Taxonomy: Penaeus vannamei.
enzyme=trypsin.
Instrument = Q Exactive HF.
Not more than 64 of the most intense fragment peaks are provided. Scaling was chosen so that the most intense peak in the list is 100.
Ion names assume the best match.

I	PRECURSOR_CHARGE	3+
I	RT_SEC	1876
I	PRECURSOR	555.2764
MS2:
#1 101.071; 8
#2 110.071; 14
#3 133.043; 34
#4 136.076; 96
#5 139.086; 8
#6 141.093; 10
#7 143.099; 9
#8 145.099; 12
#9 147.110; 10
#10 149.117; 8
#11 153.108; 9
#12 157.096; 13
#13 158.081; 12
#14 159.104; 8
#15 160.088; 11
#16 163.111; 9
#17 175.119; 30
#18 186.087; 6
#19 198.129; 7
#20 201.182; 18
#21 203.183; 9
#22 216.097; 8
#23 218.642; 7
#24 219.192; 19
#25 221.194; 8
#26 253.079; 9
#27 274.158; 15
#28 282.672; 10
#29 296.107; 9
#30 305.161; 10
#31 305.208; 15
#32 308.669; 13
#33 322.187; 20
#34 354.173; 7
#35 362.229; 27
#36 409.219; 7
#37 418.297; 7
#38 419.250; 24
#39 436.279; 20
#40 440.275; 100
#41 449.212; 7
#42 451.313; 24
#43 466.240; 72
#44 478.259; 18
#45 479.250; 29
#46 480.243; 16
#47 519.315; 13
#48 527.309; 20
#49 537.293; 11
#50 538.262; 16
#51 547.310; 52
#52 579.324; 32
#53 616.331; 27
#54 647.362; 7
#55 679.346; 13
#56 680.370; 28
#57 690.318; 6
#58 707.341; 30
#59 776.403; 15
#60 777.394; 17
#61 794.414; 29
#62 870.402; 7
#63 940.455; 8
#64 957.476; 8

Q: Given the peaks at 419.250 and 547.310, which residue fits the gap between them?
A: Difference 128.060, in line with glutamine (Q) (residue mass 128.059).

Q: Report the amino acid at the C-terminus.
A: Arginine, symbol R.

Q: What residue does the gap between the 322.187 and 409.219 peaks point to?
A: The two peaks differ by 87.032; this matches serine (S), residue mass 87.032.

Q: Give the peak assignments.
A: 101.071 -> Imm-Q; 133.043 -> Imm-C(cam); 136.076 -> Imm-Y; 175.119 -> y1; 186.087 -> internal GQ; 216.097 -> internal NT; 305.161 -> y2-NH3; 322.187 -> y2; 362.229 -> b1; 409.219 -> y3; 419.250 -> b2; 449.212 -> y4-NH3; 466.240 -> y4; 479.250 -> y8(2+); 519.315 -> a3; 547.310 -> b3; 579.324 -> y5; 679.346 -> a4; 680.370 -> y6; 690.318 -> b4-NH3; 707.341 -> b4; 776.403 -> y7-H2O; 777.394 -> y7-NH3; 794.414 -> y7; 870.402 -> b5; 940.455 -> y8-NH3; 957.476 -> y8

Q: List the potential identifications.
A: [iTRAQ8plex]-GGQC[Carbamidomethyl]YNTIGSFR (confidence 99%)

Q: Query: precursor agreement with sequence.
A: The m/z calculates to 555.2770, so the error is -1.0 ppm.

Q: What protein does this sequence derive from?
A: Putative fibrillin-2-like (C7M84_002386, A0A3R7PW33), residues 435 to 446.

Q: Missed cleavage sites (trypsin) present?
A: Count: 0.